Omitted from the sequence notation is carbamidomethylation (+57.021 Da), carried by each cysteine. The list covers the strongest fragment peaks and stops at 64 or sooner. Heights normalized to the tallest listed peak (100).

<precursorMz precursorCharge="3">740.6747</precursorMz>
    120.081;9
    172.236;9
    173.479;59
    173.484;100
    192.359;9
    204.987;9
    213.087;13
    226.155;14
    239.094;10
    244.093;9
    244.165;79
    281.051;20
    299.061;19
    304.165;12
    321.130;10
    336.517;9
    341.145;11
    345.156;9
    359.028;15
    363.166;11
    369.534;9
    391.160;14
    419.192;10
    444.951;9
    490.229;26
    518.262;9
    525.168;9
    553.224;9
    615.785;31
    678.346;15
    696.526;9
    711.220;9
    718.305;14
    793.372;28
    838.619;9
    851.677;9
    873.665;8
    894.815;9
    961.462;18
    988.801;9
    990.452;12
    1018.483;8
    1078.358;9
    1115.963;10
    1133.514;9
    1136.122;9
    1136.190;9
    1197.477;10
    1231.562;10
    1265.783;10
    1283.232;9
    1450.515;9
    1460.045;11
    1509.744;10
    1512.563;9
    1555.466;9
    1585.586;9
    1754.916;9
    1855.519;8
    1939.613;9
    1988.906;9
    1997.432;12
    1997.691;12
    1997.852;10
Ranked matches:
#1 ADGFVVQTGDPDGPADGYVDPK | probable
Error: +0.2 ppm; Bonds covered: 10 of 21; Organism: Chlamydomonas reinhardtii; Observed mass: 2219.002 Da
Ions assigned:
244.165,y2
615.785,y12++
793.372,y7
490.229,b5
961.462,y9
678.346,y6
391.160,b4
226.155,y2-H2O
990.452,b10
304.165,int(GFV)
363.166,a4
341.145,int(DGPA)
419.192,int(DGFV)
1133.514,y11
120.081,imm(F)
553.224,int(PDGPAD)
244.093,b3
1018.483,y10

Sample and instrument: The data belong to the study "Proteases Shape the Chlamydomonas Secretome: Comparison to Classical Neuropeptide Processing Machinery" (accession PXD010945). The specimen is from Chlamydomonas reinhardtii. Recorded for this sample: material: soluble secretome of mating gametes; extract: SDS-PAGE gel slice, tryptic digest. Enzyme: trypsin. Acquisition details: instrument Orbitrap Fusion, fragmentation HCD.